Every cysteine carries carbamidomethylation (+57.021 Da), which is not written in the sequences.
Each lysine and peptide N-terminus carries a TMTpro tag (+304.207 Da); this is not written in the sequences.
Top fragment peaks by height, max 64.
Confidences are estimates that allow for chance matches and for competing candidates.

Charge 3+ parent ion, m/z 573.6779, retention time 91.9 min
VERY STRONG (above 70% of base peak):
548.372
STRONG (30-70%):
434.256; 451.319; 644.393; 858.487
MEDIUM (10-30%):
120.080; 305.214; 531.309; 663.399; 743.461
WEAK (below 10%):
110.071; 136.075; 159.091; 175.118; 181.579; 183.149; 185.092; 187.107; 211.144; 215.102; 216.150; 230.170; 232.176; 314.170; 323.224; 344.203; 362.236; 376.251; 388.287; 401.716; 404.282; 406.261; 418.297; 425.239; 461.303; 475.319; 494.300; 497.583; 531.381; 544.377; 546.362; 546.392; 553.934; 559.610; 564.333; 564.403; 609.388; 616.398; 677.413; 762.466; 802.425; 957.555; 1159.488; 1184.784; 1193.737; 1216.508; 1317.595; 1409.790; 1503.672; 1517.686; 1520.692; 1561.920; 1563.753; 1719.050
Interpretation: EPLVDVVDPK
Estimated probability: 99%
Other possibilities: none
Molecular formula: C66[13C]14H133N13[15N]4O23
Calculated mass: 1718.0111 Da
Mass error: +0.4 ppm
Explained intensity: 71%
Bonds covered: 9 of 9
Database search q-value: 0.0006
Protein: Protein arginine N-methyltransferase 1 (Prmt1, Q9JIF0)
Organism: Mus musculus
Precursor neutral mass: 1718.012 Da
Stretches of unproven order: none
Fragment assignments:
ion	m/z
int PL-CO	183.149
int VD-CO	187.107
int PL	211.144
int VD	215.102
whole tag	305.214
int VDV	314.170
a1	406.261
int PLVD	425.239
b1	434.256
y1	451.319
b2	531.309
y2	548.372
a3	616.398
b3	644.393
y3	663.399
b4	743.461
y4	762.466
b5	858.487
b6	957.555

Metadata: The sample was prepared from Mus musculus. Sample details: material: chondrocytes; extract: total protein (unenriched); fraction: 10. The protein sample was treated with trypsin for digestion. MS/MS acquired on Orbitrap Fusion Lumos.